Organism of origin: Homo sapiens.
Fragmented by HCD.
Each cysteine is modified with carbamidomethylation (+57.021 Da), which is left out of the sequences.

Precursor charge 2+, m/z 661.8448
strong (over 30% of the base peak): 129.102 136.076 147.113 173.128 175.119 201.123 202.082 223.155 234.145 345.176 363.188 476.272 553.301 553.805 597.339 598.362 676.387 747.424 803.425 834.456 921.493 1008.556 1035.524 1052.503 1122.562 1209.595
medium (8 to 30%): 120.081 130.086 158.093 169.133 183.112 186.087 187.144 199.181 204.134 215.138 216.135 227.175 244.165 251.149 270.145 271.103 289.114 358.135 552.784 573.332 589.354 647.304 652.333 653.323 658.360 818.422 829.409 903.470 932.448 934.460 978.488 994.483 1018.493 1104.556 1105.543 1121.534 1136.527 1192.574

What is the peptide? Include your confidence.
ISSNSSASILESK [90%]

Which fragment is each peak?
129.102 → y1-H2O
130.086 → y1-NH3
147.113 → y1
173.128 → a2
183.112 → b2-H2O
199.181 → int(IL-CO)
201.123 → b2
202.082 → int(SN)
216.135 → y2-H2O
227.175 → int(IL)
234.145 → y2
270.145 → b3-H2O
271.103 → int(SSN-H2O)
289.114 → int(SSN)
345.176 → y3-H2O
363.188 → y3
476.272 → y4
552.784 → y11-H2O++
589.354 → y5
647.304 → b7
653.323 → precursor-NH3++
676.387 → y6
747.424 → y7
829.409 → b9-H2O
834.456 → y8
903.470 → y9-H2O
921.493 → y9
1035.524 → y10
1104.556 → y11-H2O
1105.543 → y11-NH3
1122.562 → y11
1192.574 → y12-NH3
1209.595 → y12

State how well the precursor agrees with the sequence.
Theory gives m/z 661.8435; the error is then +1.9 ppm.

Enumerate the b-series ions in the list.
b2 and b7.